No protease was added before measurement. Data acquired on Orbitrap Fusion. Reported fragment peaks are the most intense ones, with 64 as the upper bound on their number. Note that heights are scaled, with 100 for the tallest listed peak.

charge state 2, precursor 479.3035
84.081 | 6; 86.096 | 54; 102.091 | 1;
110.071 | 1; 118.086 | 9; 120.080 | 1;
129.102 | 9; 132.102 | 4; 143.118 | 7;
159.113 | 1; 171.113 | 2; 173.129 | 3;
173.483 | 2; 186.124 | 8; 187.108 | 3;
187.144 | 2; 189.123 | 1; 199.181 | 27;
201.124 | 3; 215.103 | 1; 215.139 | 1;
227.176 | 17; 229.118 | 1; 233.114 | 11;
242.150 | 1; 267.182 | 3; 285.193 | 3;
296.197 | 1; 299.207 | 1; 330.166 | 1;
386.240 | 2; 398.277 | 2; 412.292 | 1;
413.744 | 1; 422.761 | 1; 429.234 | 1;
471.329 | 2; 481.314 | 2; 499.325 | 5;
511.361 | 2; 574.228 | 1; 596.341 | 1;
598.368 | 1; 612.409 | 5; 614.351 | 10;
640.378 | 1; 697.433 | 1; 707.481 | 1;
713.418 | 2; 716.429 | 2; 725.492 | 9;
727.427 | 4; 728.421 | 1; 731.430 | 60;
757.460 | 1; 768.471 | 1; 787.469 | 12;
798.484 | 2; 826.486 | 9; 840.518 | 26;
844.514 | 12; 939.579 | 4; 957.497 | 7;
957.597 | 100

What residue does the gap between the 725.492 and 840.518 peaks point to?
The gap amounts to 115.026; the matching residue is aspartate (D) at residue mass 115.027.

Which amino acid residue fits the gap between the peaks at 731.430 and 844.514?
For a gap of 113.084, the match is leucine or isoleucine (L/I), with residue mass 113.084.

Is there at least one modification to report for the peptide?
No reportable modification.

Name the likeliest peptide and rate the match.
LLGKVTLDV, confident

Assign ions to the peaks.
84.081 → imm. K-NH3
86.096 → imm. L/I
118.086 → y1
173.129 → int VT-CO
186.124 → int GK
187.144 → int TL-CO
199.181 → a2
201.124 → int VT
215.103 → y2-H2O
215.139 → int TL
227.176 → b2
229.118 → int LD
233.114 → y2
285.193 → int GKV
299.207 → int LGK
330.166 → int TLD
386.240 → int GKVT
398.277 → int LGKV
412.292 → b4
422.761 → y8^2
429.234 → y4-H2O
511.361 → b5
612.409 → b6
707.481 → b7-H2O
713.418 → y7-H2O
725.492 → b7
731.430 → y7
840.518 → b8
844.514 → y8
957.597 → parent
Likely also present: GLAERISVL (2+, m/z 479.29): y1 132.102, b2 171.113, b3 242.150, b6 640.378, y6 716.429, y7 787.469